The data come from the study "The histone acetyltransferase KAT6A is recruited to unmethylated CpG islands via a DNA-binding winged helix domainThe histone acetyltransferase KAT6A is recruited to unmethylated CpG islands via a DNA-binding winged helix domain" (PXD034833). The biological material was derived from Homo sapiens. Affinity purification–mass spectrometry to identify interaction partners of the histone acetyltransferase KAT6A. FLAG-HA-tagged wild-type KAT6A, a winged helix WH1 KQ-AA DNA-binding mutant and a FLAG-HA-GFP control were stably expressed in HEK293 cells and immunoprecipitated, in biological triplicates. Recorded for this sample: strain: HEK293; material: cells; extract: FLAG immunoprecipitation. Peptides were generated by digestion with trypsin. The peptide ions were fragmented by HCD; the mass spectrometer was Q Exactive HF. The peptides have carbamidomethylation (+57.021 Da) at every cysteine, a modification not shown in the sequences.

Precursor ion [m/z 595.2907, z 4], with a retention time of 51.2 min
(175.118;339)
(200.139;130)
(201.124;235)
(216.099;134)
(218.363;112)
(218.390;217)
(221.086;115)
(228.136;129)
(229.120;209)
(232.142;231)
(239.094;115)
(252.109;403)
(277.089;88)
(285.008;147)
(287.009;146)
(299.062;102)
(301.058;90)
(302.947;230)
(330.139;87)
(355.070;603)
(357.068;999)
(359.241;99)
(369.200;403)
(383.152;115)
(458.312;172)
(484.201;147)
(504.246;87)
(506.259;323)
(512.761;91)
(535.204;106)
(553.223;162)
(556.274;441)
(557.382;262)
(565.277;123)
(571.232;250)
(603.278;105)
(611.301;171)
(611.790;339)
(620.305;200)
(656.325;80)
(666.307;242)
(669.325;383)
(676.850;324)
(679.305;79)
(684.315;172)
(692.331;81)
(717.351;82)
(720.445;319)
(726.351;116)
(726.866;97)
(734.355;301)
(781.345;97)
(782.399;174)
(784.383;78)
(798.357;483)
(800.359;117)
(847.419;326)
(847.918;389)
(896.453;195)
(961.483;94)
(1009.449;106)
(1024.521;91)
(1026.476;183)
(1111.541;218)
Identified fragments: y1 = 175.118 | int(LN-28) = 200.139 | int(SL) = 201.124 | int(QS) = 216.099 | int(LN) = 228.136 | int(LD) = 229.120 | y2 = 232.142 | b2 = 252.109 | int(SQN) = 330.139 | y3 = 369.200 | b3 = 383.152 | b4 = 484.201 | y8-17^2 = 504.246 | y4 = 506.259 | y8^2 = 512.761 | b5-18 = 553.223 | y9^2 = 556.274 | b5 = 571.232 | y10-18^2 = 611.301 | y10-17^2 = 611.790 | y10^2 = 620.305 | a6 = 656.325 | b6-18 = 666.307 | y5 = 669.325 | y11^2 = 676.850 | b6 = 684.315 | y12^2 = 734.355 | b7-17 = 781.345 | y6 = 782.399 | b7 = 798.357 | y14^2 = 847.918 | y7 = 896.453 | b9-17 = 1009.449 | y8 = 1024.521 | b9 = 1026.476 | y9 = 1111.541
Peptide call: NHMTSLNLDLQSQNIYHHGR - 0.99
Molecular formula: C100H156N34O32S | Calculated mass: 2377.1346 Da | Mass error: -0.4 ppm | Bonds covered: 18 of 19 | Protein: TGF-beta-activated kinase 1 and MAP3K7-binding protein 2 (TAB2, Q9NYJ8) | Protein positions: 73-92 | Protein's organism: Homo sapiens | Stretches of unproven order: N1-H2